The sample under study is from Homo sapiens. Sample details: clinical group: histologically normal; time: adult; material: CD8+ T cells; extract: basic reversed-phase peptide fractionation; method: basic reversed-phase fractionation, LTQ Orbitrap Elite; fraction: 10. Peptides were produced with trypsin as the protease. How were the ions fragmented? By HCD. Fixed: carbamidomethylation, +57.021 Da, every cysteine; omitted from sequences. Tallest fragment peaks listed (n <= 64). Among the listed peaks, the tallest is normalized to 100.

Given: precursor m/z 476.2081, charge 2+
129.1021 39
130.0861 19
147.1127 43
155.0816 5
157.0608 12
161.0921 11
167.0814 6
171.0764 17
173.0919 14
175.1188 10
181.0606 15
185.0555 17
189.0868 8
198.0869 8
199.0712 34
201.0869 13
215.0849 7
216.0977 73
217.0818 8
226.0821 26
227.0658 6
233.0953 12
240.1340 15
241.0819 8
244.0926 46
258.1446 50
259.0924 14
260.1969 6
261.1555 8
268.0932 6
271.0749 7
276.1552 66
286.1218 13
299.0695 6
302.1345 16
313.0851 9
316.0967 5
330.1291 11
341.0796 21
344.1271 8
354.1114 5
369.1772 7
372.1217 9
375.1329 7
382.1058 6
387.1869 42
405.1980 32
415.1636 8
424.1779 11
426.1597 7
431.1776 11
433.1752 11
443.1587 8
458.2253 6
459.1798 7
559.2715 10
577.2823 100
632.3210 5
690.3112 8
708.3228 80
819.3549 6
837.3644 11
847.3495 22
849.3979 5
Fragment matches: 147.11 = y1+; 276.16 = y2+; 405.20 = y3+; 577.28 = y5+; 708.32 = y6+; 837.36 = y7+; 244.09 = b2+; 375.13 = b3+; 129.10 = y1-H2O+; 130.09 = y1-NH3+; 258.14 = y2-H2O+; 387.19 = y3-H2O+; 458.23 = y4-H2O+; 559.27 = y5-H2O+; 690.31 = y6-H2O+; 819.35 = y7-H2O+; 226.08 = b2-H2O+; 227.07 = b2-NH3+; 216.10 = a2+; 155.08 = internal TA-H2O; 173.09 = internal TA; 201.09 = internal AE; 215.08 = internal MT-H2O; 233.10 = internal MT; 241.08 = internal EE-H2O; 259.09 = internal EE; 302.13 = internal TAE; 330.13 = internal AEE; 431.18 = internal TAEE; 433.18 = internal EMTA
Match: NEMTAEEK - 0.99
Theoretical neutral mass: 950.4015 Da
Error: +0.1 ppm
From protein: FACT complex subunit SPT16 (SUPT16H, Q9Y5B9)
Location: 466-473
Precursor neutral mass: 950.402 Da
Order taken from the database: T4-A5